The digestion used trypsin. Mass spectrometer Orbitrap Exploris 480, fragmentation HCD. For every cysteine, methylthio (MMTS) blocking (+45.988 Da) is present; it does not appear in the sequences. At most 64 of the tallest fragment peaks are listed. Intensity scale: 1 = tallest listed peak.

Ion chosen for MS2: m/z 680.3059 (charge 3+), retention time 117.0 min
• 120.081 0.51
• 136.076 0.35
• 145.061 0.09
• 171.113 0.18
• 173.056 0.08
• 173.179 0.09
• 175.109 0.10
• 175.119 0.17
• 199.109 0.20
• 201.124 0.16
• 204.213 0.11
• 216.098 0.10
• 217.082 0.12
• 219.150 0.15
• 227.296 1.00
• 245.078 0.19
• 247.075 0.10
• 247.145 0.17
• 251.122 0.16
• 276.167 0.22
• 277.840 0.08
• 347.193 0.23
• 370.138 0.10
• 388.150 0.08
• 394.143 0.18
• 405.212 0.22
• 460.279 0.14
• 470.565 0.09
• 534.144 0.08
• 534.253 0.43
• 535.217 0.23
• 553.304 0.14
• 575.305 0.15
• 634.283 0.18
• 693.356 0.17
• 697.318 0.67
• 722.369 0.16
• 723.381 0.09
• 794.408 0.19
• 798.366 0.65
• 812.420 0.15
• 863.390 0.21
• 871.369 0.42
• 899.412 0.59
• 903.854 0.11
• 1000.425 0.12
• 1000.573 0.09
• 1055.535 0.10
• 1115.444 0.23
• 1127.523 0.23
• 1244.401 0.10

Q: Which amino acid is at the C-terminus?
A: It is arginine (R).

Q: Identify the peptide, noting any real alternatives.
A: DGSQFVFMDLTTYEETR [99%]

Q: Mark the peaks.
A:
175.119 y1
276.167 y2
405.212 y3
534.253 y4
697.318 y5
798.366 y6
899.412 y7
1127.523 y9
173.056 b2
388.150 b4
535.217 b5
634.283 b6
370.138 b4-H2O
145.061 a2
216.098 internal-SQ
219.150 internal-FV-CO
247.075 internal-MD
247.145 internal-FV
394.143 internal-FMD
120.081 imm F
136.076 imm Y